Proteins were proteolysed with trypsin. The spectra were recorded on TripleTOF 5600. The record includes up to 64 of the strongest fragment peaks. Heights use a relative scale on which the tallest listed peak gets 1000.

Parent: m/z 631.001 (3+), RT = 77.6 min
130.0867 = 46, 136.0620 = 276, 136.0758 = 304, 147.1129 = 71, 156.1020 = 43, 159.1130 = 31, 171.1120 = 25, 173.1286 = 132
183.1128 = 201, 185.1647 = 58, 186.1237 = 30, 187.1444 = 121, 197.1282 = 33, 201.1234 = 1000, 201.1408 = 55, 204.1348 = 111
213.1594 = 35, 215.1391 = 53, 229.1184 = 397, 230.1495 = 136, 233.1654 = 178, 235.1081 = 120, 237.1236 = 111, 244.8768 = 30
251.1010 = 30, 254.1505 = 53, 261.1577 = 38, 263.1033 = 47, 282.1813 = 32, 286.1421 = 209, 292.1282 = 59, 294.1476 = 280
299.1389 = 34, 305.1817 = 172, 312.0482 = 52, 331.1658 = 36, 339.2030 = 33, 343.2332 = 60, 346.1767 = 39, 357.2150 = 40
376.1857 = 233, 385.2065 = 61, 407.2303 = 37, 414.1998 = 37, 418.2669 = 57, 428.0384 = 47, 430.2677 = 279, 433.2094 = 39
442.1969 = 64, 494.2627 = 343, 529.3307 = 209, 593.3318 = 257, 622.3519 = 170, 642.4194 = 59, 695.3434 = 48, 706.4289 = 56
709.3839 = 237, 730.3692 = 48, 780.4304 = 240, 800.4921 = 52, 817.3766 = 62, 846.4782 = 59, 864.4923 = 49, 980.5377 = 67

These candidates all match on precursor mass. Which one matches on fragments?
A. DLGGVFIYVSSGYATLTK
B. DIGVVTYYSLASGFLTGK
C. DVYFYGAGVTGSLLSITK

DIGVVTYYSLASGFLTGK, candidate B. Matching the b and y ions to the spectrum gives 3 for A, 11 for B and 1 for C.

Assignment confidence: 99%
Identified fragments: y1-NH3 = 130.0867 | imm. Y = 136.0758 | y1 = 147.1129 | internal IG = 171.1120 | y2-H2O = 186.1237 | internal LT-CO = 187.1444 | internal LT-H2O = 197.1282 | a2 = 201.1234 | y2 = 204.1348 | internal LT = 215.1391 | b2 = 229.1184 | internal FL-CO = 233.1654 | internal YS = 251.1010 | internal FL = 261.1577 | b3 = 286.1421 | internal SGF = 292.1282 | y3 = 305.1817 | a4 = 357.2150 | b4 = 385.2065 | y4 = 418.2669 | y6 = 622.3519 | y13-H2O 2+ = 695.3434 | y7 = 709.3839 | b7-H2O = 730.3692 | y8 = 780.4304 | y10 = 980.5377